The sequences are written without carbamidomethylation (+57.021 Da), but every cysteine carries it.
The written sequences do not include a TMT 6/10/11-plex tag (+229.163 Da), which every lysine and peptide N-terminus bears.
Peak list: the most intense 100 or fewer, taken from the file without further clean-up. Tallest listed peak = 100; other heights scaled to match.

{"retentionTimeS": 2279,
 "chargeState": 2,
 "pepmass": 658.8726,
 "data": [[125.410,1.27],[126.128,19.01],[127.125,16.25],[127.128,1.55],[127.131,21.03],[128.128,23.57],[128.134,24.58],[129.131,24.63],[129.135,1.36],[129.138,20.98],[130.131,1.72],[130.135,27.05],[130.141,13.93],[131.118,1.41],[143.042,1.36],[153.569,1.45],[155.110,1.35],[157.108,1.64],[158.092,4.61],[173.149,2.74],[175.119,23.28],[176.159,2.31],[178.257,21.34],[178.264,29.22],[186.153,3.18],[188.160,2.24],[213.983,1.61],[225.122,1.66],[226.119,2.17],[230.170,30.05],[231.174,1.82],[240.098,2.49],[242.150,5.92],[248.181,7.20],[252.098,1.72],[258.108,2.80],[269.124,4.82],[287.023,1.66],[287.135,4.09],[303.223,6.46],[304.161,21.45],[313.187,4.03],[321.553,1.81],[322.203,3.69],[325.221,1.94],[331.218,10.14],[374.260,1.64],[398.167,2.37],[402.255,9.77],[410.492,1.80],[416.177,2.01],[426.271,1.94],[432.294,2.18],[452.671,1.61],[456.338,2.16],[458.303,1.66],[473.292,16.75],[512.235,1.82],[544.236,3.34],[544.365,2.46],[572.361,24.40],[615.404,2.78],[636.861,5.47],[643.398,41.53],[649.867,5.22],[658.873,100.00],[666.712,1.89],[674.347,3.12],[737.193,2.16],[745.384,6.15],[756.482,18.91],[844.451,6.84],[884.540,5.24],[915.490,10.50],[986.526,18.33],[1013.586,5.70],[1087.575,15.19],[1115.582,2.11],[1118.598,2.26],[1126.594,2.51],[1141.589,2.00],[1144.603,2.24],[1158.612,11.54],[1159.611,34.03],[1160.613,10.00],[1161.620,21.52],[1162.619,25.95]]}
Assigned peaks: [(175.119, "y(1)"), (304.161, "y(2)"), (674.347, "y(5)"), (745.384, "y(6)"), (844.451, "y(7)"), (915.490, "y(8)"), (986.526, "y(9)"), (331.218, "b(1)"), (402.255, "b(2)"), (473.292, "b(3)"), (572.361, "b(4)"), (643.398, "b(5)"), (756.482, "b(6)"), (884.540, "b(7)"), (1013.586, "b(8)"), (157.108, "y(1)-H2O"), (158.092, "y(1)-NH3"), (287.135, "y(2)-NH3"), (416.177, "y(3)-NH3"), (544.236, "y(4)-NH3"), (303.223, "a(1)"), (374.260, "a(2)"), (544.365, "a(4)"), (615.404, "a(5)"), (649.867, "precursor-H2O²⁺"), (658.873, "precursor²⁺"), (240.098, "internal QE-H2O"), (242.150, "internal LQ"), (258.108, "internal QE"), (313.187, "internal ALQ"), (230.170, "intact tag"), (126.128, "reporter ion"), (127.125, "reporter ion"), (127.128, "reporter ion"), (127.131, "reporter ion"), (128.128, "reporter ion"), (128.134, "reporter ion"), (129.131, "reporter ion"), (129.135, "reporter ion"), (129.138, "reporter ion"), (130.131, "reporter ion"), (130.135, "reporter ion"), (130.141, "reporter ion"), (231.174, "intact tag+i")]
Sequences that fit:
1) TAAVALQEER (very strong)
Modifications: only the fixed ones | Elemental formula: C53[13C]4H98N15[15N]O19 | Theoretical neutral mass: 1315.7299 Da | Precursor mass error: +0.6 ppm | Intensity explained: 71% | Bond coverage: 9 of 9 | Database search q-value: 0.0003 | Neutral mass: 1315.731 Da

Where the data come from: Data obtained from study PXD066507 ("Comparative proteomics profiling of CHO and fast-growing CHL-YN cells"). The material is from Cricetulus griseus. The sample: tmt channels: CHO-K1-IgG cells, CHL-YN-IgG cells, lung tissue (triplicates); fraction: 23. Peptides were produced with trypsin as the protease. Measured on Orbitrap Fusion Lumos (HCD).